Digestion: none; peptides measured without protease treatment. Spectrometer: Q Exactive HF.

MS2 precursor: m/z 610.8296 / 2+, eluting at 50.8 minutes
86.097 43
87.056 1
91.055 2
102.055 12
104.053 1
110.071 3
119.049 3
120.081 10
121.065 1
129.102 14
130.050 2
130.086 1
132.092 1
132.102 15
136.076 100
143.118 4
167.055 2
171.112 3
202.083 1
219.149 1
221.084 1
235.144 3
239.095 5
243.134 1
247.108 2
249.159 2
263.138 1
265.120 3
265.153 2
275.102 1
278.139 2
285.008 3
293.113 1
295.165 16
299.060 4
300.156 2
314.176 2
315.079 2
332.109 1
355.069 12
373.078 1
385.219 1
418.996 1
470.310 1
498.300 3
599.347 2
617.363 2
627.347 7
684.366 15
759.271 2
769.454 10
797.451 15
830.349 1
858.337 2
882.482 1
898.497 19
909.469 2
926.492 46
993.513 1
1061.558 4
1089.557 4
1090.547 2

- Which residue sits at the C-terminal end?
  That is leucine or isoleucine (L/I).

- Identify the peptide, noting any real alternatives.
  REVLEGLEYL
How sure: high, 99%
Other candidates: n/a

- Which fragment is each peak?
  132.102 [y1], 295.165 [y2], 385.219 [b3], 498.300 [b4], 627.347 [b5], 314.176 [b5(2+)], 684.366 [b6], 797.451 [b7], 926.492 [b8], 1089.557 [b9], 909.469 [b8-NH3], 470.310 [a4], 599.347 [a5], 769.454 [a7], 898.497 [a8], 1061.558 [a9], 143.118 [internal GL-CO], 171.112 [internal GL], 243.134 [internal LE], 265.120 [internal EY-CO], 275.102 [internal EY-H2O], 293.113 [internal EY], 300.156 [internal LEG], 86.097 [L/I immonium], 102.055 [E immonium], 136.076 [Y immonium]